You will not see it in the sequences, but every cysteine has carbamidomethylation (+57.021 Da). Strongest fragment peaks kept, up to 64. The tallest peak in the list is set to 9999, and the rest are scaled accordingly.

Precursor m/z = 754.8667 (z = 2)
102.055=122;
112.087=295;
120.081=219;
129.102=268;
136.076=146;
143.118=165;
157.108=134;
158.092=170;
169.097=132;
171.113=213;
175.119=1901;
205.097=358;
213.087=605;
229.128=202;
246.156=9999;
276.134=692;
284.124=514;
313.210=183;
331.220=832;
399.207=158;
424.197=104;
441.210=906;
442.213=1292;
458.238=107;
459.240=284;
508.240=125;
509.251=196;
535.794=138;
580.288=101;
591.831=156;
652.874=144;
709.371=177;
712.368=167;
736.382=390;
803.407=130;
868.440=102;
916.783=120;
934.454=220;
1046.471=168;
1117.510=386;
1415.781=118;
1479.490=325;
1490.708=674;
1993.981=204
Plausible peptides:
* FGAVAENCTLDRR	very likely
Molecular formula: C62H101N21O21S | Calculated monoisotopic mass: 1507.7202 Da | Matched intensity: 24% | Backbone bonds with an ion: 5 of 12 | Taxon: Trypanosoma brucei | Observed mass: 1507.719 Da | Stretches of unproven order: F1-G2, V4-E6, N7-D11
Ion assignments:
102.055=122 imm E;
112.087=295 imm R-NH3;
120.081=219 imm F;
129.102=268 ?;
136.076=146 ?;
143.118=165 ?;
157.108=134 y1-H2O+;
158.092=170 y1-NH3+;
169.097=132 ?;
171.113=213 ?;
175.119=1901 y1+;
205.097=358 b2+;
213.087=605 ?;
229.128=202 ?;
246.156=9999 ?;
276.134=692 b3+;
284.124=514 ?;
313.210=183 y2-H2O+;
331.220=832 y2+;
399.207=158 ?;
424.197=104 ?;
441.210=906 ?;
442.213=1292 ?;
458.238=107 ?;
459.240=284 ?;
508.240=125 ?;
509.251=196 ?;
535.794=138 ?;
580.288=101 ?;
591.831=156 ?;
652.874=144 ?;
709.371=177 ?;
712.368=167 ?;
736.382=390 ?;
803.407=130 ?;
868.440=102 ?;
916.783=120 ?;
934.454=220 y7+;
1046.471=168 b10-NH3+;
1117.510=386 y9-NH3+;
1415.781=118 ?;
1479.490=325 ?;
1490.708=674 ?;
1993.981=204 ?

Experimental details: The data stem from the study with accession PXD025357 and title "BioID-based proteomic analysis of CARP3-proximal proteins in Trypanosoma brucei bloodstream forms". Sample: Trypanosoma brucei. Experimental condition: material: cells; time: bloodstream form. The enzyme used for digestion was trypsin. Acquired on Q Exactive. Fragment peaks have been charge-reduced to 1+ wherever their charge could be determined.